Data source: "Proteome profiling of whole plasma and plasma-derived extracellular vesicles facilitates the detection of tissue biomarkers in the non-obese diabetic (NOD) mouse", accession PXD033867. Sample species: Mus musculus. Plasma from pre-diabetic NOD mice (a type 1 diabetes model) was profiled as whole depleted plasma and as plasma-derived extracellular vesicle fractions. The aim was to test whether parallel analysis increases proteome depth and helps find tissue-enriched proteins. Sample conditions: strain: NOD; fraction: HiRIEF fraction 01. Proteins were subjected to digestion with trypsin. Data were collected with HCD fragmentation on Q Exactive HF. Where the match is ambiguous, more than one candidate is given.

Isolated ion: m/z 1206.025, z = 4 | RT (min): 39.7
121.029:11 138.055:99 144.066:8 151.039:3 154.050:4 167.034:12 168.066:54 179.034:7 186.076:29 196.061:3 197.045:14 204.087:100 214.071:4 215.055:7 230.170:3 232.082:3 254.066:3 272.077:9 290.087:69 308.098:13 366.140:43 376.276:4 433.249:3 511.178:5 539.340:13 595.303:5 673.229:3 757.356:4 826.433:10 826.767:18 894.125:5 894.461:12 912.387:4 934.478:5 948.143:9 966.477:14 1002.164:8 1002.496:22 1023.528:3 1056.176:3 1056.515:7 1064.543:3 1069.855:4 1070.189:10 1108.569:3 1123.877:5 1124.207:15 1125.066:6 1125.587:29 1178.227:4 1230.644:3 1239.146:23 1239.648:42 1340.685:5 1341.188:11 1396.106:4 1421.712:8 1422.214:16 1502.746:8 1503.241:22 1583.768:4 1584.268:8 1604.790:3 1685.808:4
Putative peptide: unassigned
Observed mass: 4820.071 Da